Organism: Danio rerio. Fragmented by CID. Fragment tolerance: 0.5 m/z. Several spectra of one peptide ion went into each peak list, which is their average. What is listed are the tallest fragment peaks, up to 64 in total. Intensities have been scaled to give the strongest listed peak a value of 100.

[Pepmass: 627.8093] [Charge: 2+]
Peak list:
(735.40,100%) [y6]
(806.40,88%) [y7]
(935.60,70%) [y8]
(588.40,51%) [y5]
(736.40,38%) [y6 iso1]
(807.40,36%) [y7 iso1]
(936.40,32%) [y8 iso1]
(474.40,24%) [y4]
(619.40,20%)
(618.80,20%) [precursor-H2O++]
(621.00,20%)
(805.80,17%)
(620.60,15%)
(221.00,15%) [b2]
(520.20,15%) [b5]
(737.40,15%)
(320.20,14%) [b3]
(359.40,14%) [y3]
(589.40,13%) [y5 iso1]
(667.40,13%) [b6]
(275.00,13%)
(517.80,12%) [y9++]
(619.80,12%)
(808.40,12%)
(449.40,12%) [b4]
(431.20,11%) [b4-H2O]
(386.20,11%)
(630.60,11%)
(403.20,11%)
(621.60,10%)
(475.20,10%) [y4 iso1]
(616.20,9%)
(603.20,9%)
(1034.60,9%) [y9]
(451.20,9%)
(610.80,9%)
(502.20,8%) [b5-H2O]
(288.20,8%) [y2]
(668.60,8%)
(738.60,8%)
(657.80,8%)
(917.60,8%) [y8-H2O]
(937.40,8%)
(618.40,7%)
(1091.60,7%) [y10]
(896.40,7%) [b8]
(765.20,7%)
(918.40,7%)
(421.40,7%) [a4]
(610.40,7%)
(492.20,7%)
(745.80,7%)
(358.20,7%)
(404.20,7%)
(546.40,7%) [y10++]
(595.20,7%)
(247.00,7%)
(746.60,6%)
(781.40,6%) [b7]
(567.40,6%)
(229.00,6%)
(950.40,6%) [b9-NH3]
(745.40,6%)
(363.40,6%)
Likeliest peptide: YGVEAFNDALR (99%)
Calculated mass: 1253.6041 Da
Bond coverage: 9 of 10
Order taken from the database: L10-R11